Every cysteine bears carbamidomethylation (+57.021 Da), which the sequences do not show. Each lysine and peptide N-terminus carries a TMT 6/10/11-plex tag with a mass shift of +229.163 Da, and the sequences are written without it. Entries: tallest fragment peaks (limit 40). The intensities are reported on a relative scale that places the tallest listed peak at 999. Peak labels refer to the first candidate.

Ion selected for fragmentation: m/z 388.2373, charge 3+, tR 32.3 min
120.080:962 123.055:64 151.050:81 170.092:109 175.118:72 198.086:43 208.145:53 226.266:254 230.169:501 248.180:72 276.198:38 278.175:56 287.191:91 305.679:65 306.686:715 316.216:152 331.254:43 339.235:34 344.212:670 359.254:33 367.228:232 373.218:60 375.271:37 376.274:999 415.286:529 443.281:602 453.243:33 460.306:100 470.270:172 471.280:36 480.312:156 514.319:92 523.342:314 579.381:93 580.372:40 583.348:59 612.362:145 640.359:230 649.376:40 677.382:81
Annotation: {"376.274": "y1", "523.342": "y2", "287.191": "b1", "344.212": "b2", "443.281": "b3", "514.319": "b4", "640.359": "b6", "316.216": "a2", "415.286": "a3", "612.362": "a6", "198.086": "internal AS[Dehydrated]G", "120.080": "F immonium", "230.169": "intact tag"}
Interpretation: GGVAS[Dehydrated]GFK, fairly confident
Elemental formula: C48[13C]8H89N11[15N]2O13
Error: -1.0 ppm
Neutral mass: 1161.690 Da
Order taken from the database: S5-G6

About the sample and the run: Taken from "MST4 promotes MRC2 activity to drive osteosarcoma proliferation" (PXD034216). Organism(s): Homo sapiens. The sample: strain: SaOS-2; material: osteosarcoma cells; tmt mix: MST4 overexpression and empty vector control, three replicates each. Protease used: trypsin. The instrument in this experiment was Orbitrap Fusion; ions were fragmented by HCD.